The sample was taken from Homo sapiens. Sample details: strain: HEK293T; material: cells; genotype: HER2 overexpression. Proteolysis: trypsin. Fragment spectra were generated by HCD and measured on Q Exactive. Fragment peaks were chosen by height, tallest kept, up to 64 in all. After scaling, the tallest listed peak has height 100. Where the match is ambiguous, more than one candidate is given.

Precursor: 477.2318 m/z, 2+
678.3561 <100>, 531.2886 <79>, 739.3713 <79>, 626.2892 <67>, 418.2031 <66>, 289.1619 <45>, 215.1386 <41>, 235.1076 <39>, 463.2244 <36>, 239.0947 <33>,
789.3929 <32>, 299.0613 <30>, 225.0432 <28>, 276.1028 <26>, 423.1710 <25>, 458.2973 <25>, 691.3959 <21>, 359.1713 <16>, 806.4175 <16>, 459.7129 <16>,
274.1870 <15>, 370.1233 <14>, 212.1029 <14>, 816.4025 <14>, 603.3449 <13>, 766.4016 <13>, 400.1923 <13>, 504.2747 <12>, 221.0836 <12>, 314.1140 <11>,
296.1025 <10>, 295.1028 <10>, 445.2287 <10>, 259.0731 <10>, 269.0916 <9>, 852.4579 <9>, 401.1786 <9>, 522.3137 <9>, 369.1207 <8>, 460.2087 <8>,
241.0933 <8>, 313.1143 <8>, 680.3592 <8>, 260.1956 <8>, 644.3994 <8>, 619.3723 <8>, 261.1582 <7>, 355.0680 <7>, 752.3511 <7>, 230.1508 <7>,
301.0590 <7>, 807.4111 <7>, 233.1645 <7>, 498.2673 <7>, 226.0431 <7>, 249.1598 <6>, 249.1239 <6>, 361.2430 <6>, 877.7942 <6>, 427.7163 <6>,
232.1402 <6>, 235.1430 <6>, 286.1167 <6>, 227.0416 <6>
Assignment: M[+15.9949]QFIEGGR (confidence 0.99)
Molecular formula: C40H64N12O13S
Mass error: +5.7 ppm
Bond coverage: 6 of 7
Stretches of unproven order: G7-R8
Annotated peaks:
| m/z | ion |
|---|---|
| 212.1029 | b2-CH4SO |
| 232.1402 | y2 |
| 259.0731 | b2-NH3 |
| 276.1028 | b2 |
| 289.1619 | y3 |
| 359.1713 | b3-CH4SO |
| 400.1923 | y4-H2O |
| 401.1786 | y4-NH3 |
| 418.2031 | y4 |
| 423.1710 | b3 |
| 445.2287 | p-CH4SO(2+) |
| 531.2886 | y5 |
| 678.3561 | y6 |
| 789.3929 | y7-NH3 |
| 806.4175 | y7 |